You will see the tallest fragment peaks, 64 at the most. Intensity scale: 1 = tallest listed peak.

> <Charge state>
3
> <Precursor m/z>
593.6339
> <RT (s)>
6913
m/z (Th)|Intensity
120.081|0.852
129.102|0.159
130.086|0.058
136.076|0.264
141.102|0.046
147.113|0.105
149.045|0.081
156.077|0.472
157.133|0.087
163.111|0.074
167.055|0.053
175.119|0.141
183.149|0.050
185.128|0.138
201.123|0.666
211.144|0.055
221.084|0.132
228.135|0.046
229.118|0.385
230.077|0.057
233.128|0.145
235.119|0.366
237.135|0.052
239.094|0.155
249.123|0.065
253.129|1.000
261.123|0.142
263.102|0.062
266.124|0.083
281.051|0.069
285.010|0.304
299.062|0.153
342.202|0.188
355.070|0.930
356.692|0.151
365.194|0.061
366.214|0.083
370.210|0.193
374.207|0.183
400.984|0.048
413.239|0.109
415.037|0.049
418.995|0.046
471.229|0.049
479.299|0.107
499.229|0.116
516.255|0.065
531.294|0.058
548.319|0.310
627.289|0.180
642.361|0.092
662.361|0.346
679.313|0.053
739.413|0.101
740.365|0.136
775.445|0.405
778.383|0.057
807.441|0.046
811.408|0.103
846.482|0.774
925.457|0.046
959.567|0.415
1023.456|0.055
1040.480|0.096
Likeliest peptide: FDVHQLANDPYLLPH
Chance of being right: 99%
Mods: none
Formula: C83H119N21O23
Monoisotopic mass: 1777.8788 Da
Mass error: +0.6 ppm
Intensity explained: 36%
Bond coverage: 11 of 14
Source protein: Serine/threonine-protein kinase tousled-like 1 (TLK1, Q9UKI8)
Position in protein: 723-737
Order taken from the database: F1-D2, V3-H4, L6-A7
Annotated peaks:
ion	m/z
imm F	120.081
imm Y	136.076
y1+	156.077
y2-H2O+	235.119
y2+	253.129
b2+	263.102
int. VHQ	365.194
y3+	366.214
y6++	370.210
int. PYL	374.207
y4+	479.299
b4+	499.229
b5+	627.289
y5+	642.361
y6+	739.413
b7+	811.408
b8+	925.457
b9-NH3+	1023.456
b9+	1040.480

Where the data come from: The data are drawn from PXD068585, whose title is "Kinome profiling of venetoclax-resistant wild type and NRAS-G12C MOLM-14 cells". Species sampled: Homo sapiens. Sample details: strain: MOLM-14; material: cells; genotype: NRAS G12C; extract: multiplexed kinase inhibitor bead enrichment. Proteolysis: trypsin. MS instrument: Q Exactive HF | fragmentation: HCD.